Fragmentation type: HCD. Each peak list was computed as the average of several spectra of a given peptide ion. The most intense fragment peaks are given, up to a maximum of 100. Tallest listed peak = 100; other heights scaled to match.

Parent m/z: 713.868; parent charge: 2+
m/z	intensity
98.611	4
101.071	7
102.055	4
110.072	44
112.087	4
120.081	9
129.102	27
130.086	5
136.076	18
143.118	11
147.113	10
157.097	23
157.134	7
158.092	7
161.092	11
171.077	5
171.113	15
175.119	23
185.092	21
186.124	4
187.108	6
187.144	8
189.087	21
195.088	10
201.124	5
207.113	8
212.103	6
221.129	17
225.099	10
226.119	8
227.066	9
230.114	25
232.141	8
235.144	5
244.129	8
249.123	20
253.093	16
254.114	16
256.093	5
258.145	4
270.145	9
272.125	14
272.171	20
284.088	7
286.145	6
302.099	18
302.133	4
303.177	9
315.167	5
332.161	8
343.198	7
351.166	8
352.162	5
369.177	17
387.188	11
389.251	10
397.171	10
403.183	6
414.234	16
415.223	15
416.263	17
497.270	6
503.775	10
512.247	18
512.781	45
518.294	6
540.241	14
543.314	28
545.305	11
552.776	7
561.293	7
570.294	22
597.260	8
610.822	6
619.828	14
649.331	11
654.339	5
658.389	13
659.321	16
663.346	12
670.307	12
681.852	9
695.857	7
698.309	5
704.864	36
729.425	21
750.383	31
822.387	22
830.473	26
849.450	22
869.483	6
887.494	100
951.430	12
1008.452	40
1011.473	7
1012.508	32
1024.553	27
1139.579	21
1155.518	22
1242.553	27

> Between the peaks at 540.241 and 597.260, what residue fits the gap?
The peaks are 57.019 apart, matching glycine (G) with residue mass 57.021.

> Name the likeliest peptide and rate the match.
TSVDHGTALELAGR
Certainty: almost certain
Other possibilities: none in contention

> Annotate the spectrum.
102.055,E immonium
110.072,H immonium
112.087,R-NH3 immonium
158.092,y1-NH3
161.092,a2
171.077,b2-H2O
175.119,y1
187.108,internal SV
189.087,b2
195.088,internal HG
212.103,internal GTA-H2O
225.099,internal DH-CO
230.114,internal GTA
232.141,y2
253.093,internal DH
270.145,b3-H2O
302.133,internal SVD
303.177,y3
343.198,internal GTAL
352.162,internal VDH
403.183,b4
415.223,internal TALE
416.263,y4
503.775,y10-H2O^2
512.247,a5
512.781,y10^2
540.241,b5
545.305,y5
561.293,y11-H2O^2
570.294,y11^2
597.260,b6
610.822,y12-H2O^2
619.828,y12^2
654.339,y13-H2O^2
658.389,y6
663.346,y13^2
670.307,a7
698.309,b7
704.864,prec-H2O^2
729.425,y7
830.473,y8
869.483,y9-H2O
887.494,y9
1011.473,b10
1024.553,y10
1139.579,y11

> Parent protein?
4-hydroxythreonine-4-phosphate dehydrogenase (pdxA, P19624), residues 293 to 306.

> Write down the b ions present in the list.
b2, b4, b5, b6, b7 and b10.